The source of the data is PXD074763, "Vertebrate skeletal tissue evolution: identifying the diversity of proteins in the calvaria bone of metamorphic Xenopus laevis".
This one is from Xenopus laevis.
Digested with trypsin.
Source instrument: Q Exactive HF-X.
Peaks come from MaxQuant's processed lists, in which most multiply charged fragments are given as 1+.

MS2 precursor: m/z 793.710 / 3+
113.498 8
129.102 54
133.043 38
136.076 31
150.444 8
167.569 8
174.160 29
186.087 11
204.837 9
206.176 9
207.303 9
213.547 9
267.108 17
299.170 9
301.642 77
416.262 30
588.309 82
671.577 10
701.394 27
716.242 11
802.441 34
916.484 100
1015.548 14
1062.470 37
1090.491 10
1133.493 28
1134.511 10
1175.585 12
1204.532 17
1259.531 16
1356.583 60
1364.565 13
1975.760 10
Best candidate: SVEHFGQYGGAAC(+57.02)VNTLGDIQR
Estimated confidence: 90%
PTMs: carbamidomethylation on C13; Calculated mass: 2378.1073 Da; Matched intensity: 58%; Cleavages seen: 9 of 21; Residues the ladder does not order: S1-G10, G18-D19, I20-R22
Ion assignments:
imm. C(cam) 133.043
imm. Y 136.076
int. GQ 186.087
int. EH 267.108
y(3) 416.262
y(5) 588.309
y(6) 701.394
y(7) 802.441
y(8) 916.484
y(9) 1015.548
b(10) 1062.470
b(11) 1133.493
y(10) 1175.585
b(12) 1204.532
b(13) 1364.565